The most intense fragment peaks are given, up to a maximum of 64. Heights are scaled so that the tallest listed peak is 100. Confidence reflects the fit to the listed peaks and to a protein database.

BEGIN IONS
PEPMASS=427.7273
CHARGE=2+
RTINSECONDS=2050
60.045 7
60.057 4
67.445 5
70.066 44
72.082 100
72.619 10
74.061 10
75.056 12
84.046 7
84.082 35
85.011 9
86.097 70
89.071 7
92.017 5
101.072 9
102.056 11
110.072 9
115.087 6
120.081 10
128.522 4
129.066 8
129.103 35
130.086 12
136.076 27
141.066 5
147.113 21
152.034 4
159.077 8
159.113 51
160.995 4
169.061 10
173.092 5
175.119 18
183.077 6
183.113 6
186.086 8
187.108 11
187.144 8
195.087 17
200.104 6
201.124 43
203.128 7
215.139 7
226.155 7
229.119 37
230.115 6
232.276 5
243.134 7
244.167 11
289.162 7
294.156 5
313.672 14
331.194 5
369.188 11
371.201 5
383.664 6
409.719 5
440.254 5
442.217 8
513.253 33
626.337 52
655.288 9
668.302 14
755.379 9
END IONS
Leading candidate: VELAH[Oxidation]GGR [medium] or VEIAH[Oxidation]GGR [very low]
Neutral mass: 853.440 Da
Assigned peaks under the best match:
175.119  y1 +R
289.162  y3 +GG
442.217  y4 +H[Oxidation]
513.253  y5 +A
626.337  y6 +L
313.672  y6^2
755.379  y7 +E
229.119  b2 +VE
369.188  y7-H2O^2
201.124  a2
215.139  int EL-CO
243.134  int EL
72.082  immonium V
84.046  immonium E-H2O
86.097  immonium L/I
102.056  immonium E
110.072  immonium H

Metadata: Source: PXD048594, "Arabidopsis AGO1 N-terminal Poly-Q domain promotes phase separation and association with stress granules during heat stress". The sample is from Arabidopsis thaliana. Recorded for this sample: material: seedlings, GFP immunoprecipitate. Digestion: trypsin. Tandem mass spectra were obtained on Q Exactive Plus.